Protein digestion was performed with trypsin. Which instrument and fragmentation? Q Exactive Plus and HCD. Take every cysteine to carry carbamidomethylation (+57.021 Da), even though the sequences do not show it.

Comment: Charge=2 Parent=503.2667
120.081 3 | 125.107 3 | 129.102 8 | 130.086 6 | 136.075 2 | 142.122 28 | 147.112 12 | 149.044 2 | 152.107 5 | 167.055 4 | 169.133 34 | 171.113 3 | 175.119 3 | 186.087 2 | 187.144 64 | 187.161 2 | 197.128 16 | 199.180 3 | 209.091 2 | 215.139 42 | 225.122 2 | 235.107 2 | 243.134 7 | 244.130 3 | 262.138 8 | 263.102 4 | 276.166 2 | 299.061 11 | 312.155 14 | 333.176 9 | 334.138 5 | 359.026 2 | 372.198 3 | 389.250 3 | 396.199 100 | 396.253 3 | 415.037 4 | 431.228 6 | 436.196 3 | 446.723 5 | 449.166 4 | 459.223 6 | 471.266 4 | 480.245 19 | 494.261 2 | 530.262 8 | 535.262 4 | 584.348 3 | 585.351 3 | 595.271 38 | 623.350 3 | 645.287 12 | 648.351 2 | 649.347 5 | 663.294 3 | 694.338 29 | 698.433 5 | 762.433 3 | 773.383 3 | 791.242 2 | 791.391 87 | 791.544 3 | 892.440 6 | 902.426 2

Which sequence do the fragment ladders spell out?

Taking the precursor at m/z 503.2667 with its charge of 2+, we get a neutral mass of 1004.519 Da.

The y-ion series, read from the C-terminus, with a start of 19.018 (water plus a proton):
y1 147.112: +128.094 = K
y2 262.138: +115.026 = D
y3 333.176: +71.038 = A
y4 480.245: +147.069 = F
y5 595.271: +115.026 = D
y6 694.338: +99.067 = V
y7 791.391: +97.053 = P
y8 892.440: +101.049 = T
Remaining mass between the last y ion and MH+: 113.09 = L/I

So the match is ITPVDFADK, and its mass works out to 1004.518 Da. The masses do not tell L from I, so that choice is not read from the ladders.

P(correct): 99%
Annotation: 396.199 y7(2+) | 791.391 y7 | 187.144 a2 | 215.139 b2 | 595.271 y5 | 694.338 y6 | 480.245 y4 | 197.128 b2-H2O | 312.155 internal-PVD | 147.112 y1 | 645.287 internal-PVDFAD | 333.176 y3 | 262.138 y2 | 530.262 internal-PVDFA | 129.102 y1-H2O | 459.223 internal-PVDF | 130.086 y1-NH3 | 892.440 y8 | 334.138 internal-DFA | 446.723 y8(2+) | 449.166 internal-DFAD | 263.102 internal-DF | 120.081 imm. F | 244.130 y2-H2O | 773.383 y7-H2O | 235.107 internal-DF-CO | 494.261 prec-H2O(2+)